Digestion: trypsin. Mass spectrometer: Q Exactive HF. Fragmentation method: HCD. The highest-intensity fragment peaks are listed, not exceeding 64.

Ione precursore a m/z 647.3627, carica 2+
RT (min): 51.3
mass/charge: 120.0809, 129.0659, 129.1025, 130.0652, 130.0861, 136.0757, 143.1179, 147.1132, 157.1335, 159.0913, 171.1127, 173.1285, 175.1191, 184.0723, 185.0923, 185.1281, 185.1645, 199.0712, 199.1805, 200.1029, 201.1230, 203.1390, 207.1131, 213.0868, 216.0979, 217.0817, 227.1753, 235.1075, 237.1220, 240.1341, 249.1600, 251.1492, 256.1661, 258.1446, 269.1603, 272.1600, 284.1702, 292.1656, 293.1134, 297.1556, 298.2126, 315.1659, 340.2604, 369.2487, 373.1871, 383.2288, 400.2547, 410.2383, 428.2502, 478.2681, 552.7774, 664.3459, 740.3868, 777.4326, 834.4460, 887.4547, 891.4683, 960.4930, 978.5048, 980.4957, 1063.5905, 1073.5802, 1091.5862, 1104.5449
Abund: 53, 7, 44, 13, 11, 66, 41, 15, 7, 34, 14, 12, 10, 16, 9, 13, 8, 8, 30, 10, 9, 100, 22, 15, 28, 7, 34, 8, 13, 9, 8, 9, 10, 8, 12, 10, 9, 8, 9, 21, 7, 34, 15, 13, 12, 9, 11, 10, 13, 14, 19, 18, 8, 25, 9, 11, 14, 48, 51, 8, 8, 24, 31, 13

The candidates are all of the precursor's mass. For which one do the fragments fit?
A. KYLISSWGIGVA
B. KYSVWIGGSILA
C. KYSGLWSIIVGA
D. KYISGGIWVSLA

Choice B (KYSVWIGGSILA). Count the b and y ions that match: 1 for A, 9 for B, 1 for C and 3 for D.

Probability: 0.99
Identified fragments:
| m/z | ion |
|---|---|
| 136.0757 | imm Y |
| 159.0913 | imm W |
| 185.1281 | y2-H2O+ |
| 203.1390 | y2+ |
| 240.1341 | int GSI-H2O |
| 258.1446 | int GSI |
| 292.1656 | b2+ |
| 298.2126 | y3-H2O+ |
| 315.1659 | int IGGS |
| 373.1871 | int SVW |
| 478.2681 | b4+ |
| 664.3459 | b5+ |
| 777.4326 | b6+ |
| 834.4460 | b7+ |
| 891.4683 | b8+ |
| 960.4930 | b9-H2O+ |
| 978.5048 | b9+ |
| 1063.5905 | a10+ |
| 1073.5802 | b10-H2O+ |
| 1091.5862 | b10+ |